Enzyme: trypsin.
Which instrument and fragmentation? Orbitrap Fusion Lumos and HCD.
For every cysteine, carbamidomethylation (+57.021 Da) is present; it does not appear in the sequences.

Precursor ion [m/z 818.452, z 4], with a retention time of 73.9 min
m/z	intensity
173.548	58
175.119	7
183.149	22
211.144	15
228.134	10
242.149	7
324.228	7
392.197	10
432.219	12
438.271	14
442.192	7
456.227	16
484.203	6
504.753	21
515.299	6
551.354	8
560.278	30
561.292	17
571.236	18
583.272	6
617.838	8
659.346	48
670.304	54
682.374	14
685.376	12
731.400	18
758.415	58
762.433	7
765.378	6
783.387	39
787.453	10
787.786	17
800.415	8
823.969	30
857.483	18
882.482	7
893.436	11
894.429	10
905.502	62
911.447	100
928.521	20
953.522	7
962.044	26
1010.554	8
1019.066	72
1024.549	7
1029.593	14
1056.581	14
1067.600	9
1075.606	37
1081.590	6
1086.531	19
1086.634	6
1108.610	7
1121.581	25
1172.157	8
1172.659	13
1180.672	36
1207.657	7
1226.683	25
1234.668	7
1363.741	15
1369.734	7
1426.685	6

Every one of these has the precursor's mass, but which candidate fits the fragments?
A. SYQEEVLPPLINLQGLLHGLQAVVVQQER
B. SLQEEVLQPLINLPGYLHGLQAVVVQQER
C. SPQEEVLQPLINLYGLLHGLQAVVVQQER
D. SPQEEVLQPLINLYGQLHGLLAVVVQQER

C
Matched b and y ions stand at 14 for A, 16 for B, 26 for C and 23 for D.

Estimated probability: 85%
Competing matches: PSQEEVLQPLINLYGLLHGLQAVVVQQER (confidence 15%)
Peaks accounted for (first sequence): 175.119 y1, 183.149 internal-PL-CO, 211.144 internal-PL, 228.134 internal-IN, 242.149 internal-LQ, 324.228 internal-PLI, 432.219 y3, 438.271 internal-VLQP, 442.192 b4, 484.203 internal-PQEE, 551.354 internal-PLINL, 560.278 y4, 571.236 b5, 583.272 internal-PQEEV, 659.346 y5, 670.304 b6, 682.374 y12^2, 758.415 y6, 765.378 b7-H2O, 783.387 b7, 787.453 y21^3, 787.786 y21^3 isotope, 823.969 y15^2, 857.483 y7, 893.436 b8-H2O, 905.502 y16^2, 911.447 b8, 928.521 y8, 953.522 y17-NH3^2, 962.044 y17^2, 1010.554 y18-NH3^2, 1019.066 y18^2, 1056.581 y9, 1075.606 y19^2, 1121.581 b10, 1180.672 y21^2, 1207.657 b22^2, 1226.683 y11, 1234.668 b11, 1363.741 y12